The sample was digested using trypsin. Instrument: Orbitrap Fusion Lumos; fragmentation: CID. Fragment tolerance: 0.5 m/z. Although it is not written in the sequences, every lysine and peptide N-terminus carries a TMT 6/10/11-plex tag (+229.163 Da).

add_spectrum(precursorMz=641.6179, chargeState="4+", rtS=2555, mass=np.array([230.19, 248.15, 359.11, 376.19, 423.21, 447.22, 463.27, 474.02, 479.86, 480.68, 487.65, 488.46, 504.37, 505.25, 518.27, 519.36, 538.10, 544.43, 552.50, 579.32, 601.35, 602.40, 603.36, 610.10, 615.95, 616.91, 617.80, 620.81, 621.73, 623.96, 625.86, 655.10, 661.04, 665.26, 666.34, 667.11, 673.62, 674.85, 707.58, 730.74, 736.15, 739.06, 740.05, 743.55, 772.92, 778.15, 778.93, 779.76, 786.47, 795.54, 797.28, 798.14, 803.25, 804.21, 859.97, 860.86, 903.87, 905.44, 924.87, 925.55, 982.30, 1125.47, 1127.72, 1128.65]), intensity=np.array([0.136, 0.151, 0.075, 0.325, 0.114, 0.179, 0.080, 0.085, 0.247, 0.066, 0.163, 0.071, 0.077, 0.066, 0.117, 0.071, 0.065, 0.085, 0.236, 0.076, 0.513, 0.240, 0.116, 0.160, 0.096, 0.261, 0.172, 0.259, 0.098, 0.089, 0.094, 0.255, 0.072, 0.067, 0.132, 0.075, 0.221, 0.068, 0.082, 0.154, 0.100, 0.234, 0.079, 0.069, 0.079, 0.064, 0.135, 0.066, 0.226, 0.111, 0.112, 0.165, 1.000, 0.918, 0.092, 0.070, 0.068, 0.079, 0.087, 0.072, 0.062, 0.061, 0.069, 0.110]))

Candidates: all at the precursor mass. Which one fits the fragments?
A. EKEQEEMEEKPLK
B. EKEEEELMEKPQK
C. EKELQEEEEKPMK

Option B. Matches among the b and y ions: 12 for A, 22 for B and 12 for C.

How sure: 99%
Marked peaks:
mz,ion
803.25,b9 2+
601.35,y3
376.19,y1
616.91,b6 2+ or y11 3+
479.86,y4 2+
602.40,y3 isotope
552.50,b5 2+
739.06,b8 2+
673.62,b7 2+
487.65,b4 2+ or y8 3+
610.10,y6 2+
666.34,y7 2+
423.21,b3 2+
795.54,y9 2+
736.15,y12 3+
859.97,y10 2+
924.87,y11 2+
544.43,y5 2+
504.37,y2
982.30,b10 2+